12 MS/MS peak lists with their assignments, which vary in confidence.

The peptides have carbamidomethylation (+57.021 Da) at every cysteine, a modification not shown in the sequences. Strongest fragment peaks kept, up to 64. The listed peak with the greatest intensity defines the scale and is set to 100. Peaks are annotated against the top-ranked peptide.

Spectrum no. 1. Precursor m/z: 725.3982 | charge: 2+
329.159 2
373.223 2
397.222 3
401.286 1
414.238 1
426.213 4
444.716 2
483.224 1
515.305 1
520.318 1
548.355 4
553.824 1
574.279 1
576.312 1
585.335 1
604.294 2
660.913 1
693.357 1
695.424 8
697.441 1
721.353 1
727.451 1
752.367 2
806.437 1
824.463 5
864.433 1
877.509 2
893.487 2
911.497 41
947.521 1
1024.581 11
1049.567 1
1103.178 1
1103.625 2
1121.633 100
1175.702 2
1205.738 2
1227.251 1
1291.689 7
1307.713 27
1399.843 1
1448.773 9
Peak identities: 401.29 is y3 +LIR; 548.36 is y4 +F; 695.42 is y5 +F; 824.46 is y6 +E; 911.50 is y7 +S; 1024.58 is y8 +I; 1121.63 is y9 +P; 1307.71 is y10 +W; 329.16 is b3 +AAW; 426.21 is b4 +P; 893.49 is y7-H2O; 1103.63 is y9-H2O; 397.22 is internal WPI; 721.35 is internal PISEFF
Proposed peptide: AAWPISEFFLIR
Confidence in the match: 99%
Precursor mass error: +0.2 ppm | Matched intensity: 81% | Organism: Mus musculus | Precursor neutral mass: 1448.782 Da

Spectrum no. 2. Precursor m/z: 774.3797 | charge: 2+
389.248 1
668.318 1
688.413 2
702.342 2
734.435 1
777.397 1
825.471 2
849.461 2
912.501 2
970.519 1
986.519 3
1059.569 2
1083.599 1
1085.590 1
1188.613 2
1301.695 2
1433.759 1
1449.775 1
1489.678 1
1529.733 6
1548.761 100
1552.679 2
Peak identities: 734.44 is y5; 849.46 is y6 +D; 986.52 is y7 +H; 1085.59 is y8 +V; 702.34 is y11++ +SCA
Proposed peptide: GSSCAVHDLIFWR
Confidence in the match: 90%
Precursor mass error: +6.3 ppm | Matched intensity: 6% | Organism: Mus musculus | Precursor neutral mass: 1546.745 Da

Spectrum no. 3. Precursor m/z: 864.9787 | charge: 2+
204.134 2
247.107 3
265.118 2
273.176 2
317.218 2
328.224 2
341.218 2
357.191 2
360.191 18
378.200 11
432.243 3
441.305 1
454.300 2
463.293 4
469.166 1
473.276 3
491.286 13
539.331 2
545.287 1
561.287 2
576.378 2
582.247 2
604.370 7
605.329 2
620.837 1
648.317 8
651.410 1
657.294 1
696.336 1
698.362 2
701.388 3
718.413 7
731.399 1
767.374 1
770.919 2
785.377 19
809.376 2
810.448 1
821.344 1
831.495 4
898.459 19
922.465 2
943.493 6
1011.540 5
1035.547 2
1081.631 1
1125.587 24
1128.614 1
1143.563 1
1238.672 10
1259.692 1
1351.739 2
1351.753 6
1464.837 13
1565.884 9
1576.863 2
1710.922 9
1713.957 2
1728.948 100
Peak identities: 204.13 is y2 +GK; 317.22 is y3 +L; 432.24 is y4 +D; 561.29 is y5 +E; 648.32 is y6 +S; 785.38 is y7 +H; 898.46 is y8 +L; 1011.54 is y9 +I; 1125.59 is y10 +N; 1238.67 is y11 +I; 1351.75 is y12 +L; 1464.84 is y13 +L; 1565.88 is y14 +T; 265.12 is b2 +YT; 378.20 is b3 +L; 491.29 is b4 +L; 604.37 is b5 +I; 718.41 is b6 +N; 831.50 is b7 +I; 1081.63 is b9 +LH; 767.37 is y7-H2O; 247.11 is b2-H2O; 360.19 is b3-H2O; 473.28 is b4-H2O; 701.39 is b6-NH3; 698.36 is b12-NH3++; 463.29 is a4; 576.38 is a5; 1728.95 is parent; 328.22 is internal TLL; 341.22 is internal LIN; 441.31 is internal TLLI; 454.30 is internal LLIN; 469.17 is internal HSED
Proposed peptide: YTLLINILHSEDLGK
Confidence in the match: 99%
Precursor mass error: -1.7 ppm | Matched intensity: 86% | Organism: Mus musculus | Precursor neutral mass: 1727.943 Da

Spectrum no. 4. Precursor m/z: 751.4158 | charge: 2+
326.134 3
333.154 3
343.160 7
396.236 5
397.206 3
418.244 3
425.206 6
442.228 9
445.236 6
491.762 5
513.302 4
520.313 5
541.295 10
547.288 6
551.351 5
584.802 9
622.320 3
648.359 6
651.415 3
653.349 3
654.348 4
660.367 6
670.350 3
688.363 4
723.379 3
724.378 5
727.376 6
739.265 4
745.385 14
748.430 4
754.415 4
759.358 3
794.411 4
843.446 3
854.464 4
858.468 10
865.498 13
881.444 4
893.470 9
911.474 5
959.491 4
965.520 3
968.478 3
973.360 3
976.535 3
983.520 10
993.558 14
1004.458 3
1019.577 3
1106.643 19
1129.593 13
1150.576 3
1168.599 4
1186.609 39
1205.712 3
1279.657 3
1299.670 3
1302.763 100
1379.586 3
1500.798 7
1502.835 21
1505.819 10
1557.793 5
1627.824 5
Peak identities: 520.31 is y5; 648.36 is y7 +GA; 343.16 is b3 +QVD; 442.23 is b4 +V; 854.46 is b8; 911.47 is b9 +G; 1129.59 is b11 +AF; 1186.61 is b12 +G; 1299.67 is b13 +I; 326.13 is b3-NH3; 425.21 is b4-NH3; 622.32 is b6-H2O; 893.47 is b9-H2O; 1168.60 is b12-H2O; 333.15 is internal GAFG; 541.30 is internal PTLTGA
Proposed peptide: QVDVPTLTGAFGILA
Confidence in the match: 99%
Precursor mass error: -1.2 ppm | Matched intensity: 26% | Organism: Mus musculus | Precursor neutral mass: 1500.817 Da

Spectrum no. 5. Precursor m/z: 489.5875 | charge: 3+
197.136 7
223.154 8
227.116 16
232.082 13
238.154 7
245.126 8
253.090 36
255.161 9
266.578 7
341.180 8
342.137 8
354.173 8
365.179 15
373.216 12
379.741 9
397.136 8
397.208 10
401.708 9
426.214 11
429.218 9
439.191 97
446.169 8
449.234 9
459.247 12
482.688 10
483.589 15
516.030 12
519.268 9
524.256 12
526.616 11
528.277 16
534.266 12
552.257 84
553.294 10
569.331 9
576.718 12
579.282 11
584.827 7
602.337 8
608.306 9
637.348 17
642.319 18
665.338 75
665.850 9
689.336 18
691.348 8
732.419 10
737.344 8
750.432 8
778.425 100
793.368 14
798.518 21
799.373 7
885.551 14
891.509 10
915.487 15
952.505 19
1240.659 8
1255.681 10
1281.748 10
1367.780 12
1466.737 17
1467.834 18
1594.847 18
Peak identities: 227.12 is y2 +AH; 342.14 is y3 +D; 439.19 is y4 +P; 689.34 is y6 +HI; 401.71 is y7++ +L; 253.09 is b2 +HD; 552.26 is b4 +WL; 665.34 is b5 +I; 778.43 is b6 +L; 915.49 is b7 +H; 1240.66 is b10 +IPD; 534.27 is y5-H2O; 449.23 is b7-H2O++; 637.35 is a5; 750.43 is a6; 483.59 is parent-H2O+++; 397.21 is internal IPDA
Proposed peptide: HDWLILHIPDAH
Confidence in the match: 99%
Precursor mass error: -4.1 ppm | Matched intensity: 51% | Organism: Mus musculus | Precursor neutral mass: 1465.741 Da

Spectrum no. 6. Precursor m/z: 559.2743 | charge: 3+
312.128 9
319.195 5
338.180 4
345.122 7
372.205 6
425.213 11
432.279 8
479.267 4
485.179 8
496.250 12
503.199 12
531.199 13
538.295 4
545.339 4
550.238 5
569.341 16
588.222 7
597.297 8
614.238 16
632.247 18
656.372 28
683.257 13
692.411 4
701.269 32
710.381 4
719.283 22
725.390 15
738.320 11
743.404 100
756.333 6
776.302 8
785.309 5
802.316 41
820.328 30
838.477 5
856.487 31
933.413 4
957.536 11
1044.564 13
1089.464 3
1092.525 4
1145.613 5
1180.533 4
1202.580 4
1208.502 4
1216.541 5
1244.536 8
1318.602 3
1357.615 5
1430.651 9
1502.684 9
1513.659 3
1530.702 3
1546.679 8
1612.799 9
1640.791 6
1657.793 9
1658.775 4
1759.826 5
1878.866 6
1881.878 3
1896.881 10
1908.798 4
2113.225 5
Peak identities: 319.20 is y3 +ATK; 432.28 is y4 +L; 569.34 is y5 +H; 656.37 is y6 +S; 743.40 is y7 +S; 372.21 is y7++; 856.49 is y8 +I; 957.54 is y9 +T; 479.27 is y9++; 1044.56 is y10 +S; 1145.61 is y11 +T; 345.12 is b3 +QS(-h2o)M(ox); 531.20 is b4 +W; 632.25 is b5 +T; 719.28 is b6 +S; 820.33 is b7 +T; 933.41 is b8 +I; 1244.54 is b11 +SSH; 1357.62 is b12 +L; 725.39 is y7-H2O; 838.48 is y8-H2O; 614.24 is b5-H2O; 701.27 is b6-H2O; 756.33 is b7-CH4SO; 802.32 is b7-H2O; 1089.46 is b10-H2O; 1180.53 is b11-CH4SO; 1216.54 is a11; 312.13 is internal SSH; 338.18 is internal SHL; 425.21 is internal ISSH
Proposed peptide: QS(-h2o)M(ox)WTSTISSHLATK
Confidence in the match: 75%
Competing matches: QSM(ox)WT(-h2o)STISSHLATK, 10%
Same sequence; the site is what is uncertain.
Organism: Mus musculus | Precursor neutral mass: 1674.801 Da

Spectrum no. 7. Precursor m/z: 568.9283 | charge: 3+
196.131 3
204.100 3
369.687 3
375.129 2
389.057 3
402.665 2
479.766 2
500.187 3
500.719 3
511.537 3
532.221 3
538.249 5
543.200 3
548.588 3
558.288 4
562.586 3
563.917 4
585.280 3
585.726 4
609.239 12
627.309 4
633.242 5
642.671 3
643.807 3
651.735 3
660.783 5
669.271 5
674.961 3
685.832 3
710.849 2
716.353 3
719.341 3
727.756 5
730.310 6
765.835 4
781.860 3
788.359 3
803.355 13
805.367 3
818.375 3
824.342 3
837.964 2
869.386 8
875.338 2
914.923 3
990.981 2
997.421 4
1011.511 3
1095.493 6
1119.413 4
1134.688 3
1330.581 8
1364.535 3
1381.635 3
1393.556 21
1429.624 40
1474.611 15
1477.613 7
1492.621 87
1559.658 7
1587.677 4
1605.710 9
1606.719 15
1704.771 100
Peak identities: 538.25 is y4; 875.34 is y7 +E(ca)VA; 633.24 is y10++ +NFE; 1393.56 is y12 +GA; 1492.62 is y13 +V; 1605.71 is y14 +L; 803.36 is y14++; 997.42 is b9; 1429.62 is b13; 1474.61 is y13-H2O; 1587.68 is y14-H2O; 1704.77 is parent; 1606.72 is y14 13C
Proposed peptide: VLVGANFEEVAFDEK + a calcium ion in place of two protons (+37.947 Da) (site open)
Confidence in the match: 90%
Organism: Mus musculus | Precursor neutral mass: 1703.763 Da

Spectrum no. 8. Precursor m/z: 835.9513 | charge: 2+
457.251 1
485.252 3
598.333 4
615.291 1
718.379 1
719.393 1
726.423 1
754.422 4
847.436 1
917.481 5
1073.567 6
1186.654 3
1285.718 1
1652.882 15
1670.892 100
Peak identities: 718.38 is y7; 917.48 is y9 +AQ; 1073.57 is y11 +GV; 1186.65 is y12 +I; 1285.72 is y13 +V; 485.25 is b4; 598.33 is b5 +I; 754.42 is b7 +GV; 457.25 is a4; 726.42 is a7; 1670.89 is parent
Proposed peptide: HTFVIGVAQGTQVTGR
Confidence in the match: 90%
Precursor mass error: -1.2 ppm | Matched intensity: 87% | Organism: Mus musculus | Precursor neutral mass: 1669.888 Da

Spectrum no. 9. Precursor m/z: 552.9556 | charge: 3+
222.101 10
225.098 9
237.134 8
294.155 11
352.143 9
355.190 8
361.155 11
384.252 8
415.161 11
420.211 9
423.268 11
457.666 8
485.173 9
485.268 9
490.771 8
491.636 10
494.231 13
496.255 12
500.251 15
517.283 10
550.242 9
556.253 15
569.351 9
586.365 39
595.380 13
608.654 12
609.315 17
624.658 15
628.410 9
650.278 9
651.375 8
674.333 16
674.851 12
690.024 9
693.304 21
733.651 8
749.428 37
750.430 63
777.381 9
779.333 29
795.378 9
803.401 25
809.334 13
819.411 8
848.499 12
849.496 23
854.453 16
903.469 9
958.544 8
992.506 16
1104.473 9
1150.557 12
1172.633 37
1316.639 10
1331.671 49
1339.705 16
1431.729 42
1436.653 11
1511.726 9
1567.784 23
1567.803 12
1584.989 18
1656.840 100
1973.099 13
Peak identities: no assignments
Proposed peptide: none found
Precursor neutral mass: 1655.845 Da

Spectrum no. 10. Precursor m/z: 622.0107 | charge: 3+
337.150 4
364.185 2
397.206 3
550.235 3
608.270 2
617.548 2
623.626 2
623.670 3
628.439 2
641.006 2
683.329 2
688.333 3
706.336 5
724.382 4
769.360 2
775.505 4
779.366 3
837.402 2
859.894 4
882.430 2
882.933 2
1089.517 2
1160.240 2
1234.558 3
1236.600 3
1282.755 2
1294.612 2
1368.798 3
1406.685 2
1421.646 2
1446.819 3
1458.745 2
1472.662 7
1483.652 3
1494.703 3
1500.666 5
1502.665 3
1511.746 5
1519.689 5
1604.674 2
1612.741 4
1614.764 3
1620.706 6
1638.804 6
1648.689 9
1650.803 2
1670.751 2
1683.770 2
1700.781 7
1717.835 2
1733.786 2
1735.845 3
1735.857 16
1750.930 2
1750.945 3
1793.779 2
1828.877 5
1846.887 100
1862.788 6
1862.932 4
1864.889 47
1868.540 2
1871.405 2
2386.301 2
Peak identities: 628.44 is y6; 775.51 is y7 +F; 1750.95 is y16; 364.19 is b6++; 1089.52 is b10; 1236.60 is b11 +F; 1406.69 is b13 +VA
Proposed peptide: LPHHQNTGGFFVAVLVK
Confidence in the match: 65%
Precursor neutral mass: 1863.010 Da

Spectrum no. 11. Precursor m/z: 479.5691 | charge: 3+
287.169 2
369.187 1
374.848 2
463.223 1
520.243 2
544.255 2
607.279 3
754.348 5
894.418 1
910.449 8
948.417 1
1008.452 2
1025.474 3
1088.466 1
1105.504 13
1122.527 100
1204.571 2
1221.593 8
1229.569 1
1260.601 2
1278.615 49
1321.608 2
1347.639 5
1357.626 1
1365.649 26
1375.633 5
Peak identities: no assignments
Proposed peptide: unknown
Precursor neutral mass: 1435.685 Da

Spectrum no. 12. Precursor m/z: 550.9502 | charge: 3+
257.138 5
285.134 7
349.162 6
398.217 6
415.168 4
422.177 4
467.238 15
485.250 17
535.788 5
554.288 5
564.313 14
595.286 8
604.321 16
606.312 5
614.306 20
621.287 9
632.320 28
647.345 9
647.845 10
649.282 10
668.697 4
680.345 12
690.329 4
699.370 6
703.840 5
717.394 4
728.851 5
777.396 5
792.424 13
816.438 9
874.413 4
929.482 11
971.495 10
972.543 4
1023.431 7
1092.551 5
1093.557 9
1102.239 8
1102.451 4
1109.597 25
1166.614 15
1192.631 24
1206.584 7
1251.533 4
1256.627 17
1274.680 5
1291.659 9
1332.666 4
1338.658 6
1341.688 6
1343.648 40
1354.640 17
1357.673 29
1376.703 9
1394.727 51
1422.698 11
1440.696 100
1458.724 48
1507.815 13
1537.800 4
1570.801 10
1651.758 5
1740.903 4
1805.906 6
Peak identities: 564.31 is y4; 792.42 is y6 +ID; 929.48 is y7 +H; 1092.55 is y8 +Y; 1206.58 is y9 +N; 1343.65 is y10 +H; 1440.70 is y11 +P; 777.40 is y12++ +L; 595.29 is y9-NH3++; 1422.70 is y11-H2O; 1458.72 is b12-H2O; 349.16 is internal PHN; 649.28 is internal PHNYH
Proposed peptide: PLPHNYHIDFEIR
Confidence in the match: 99%
Precursor mass error: -1.6 ppm | Matched intensity: 35% | Precursor neutral mass: 1649.829 Da

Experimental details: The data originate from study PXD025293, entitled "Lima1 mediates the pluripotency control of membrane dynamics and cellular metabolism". The sample is from Mus musculus. enzyme=trypsin. MS instrument: timsTOF Pro. Fragment peaks have been charge-reduced to 1+ wherever their charge could be determined.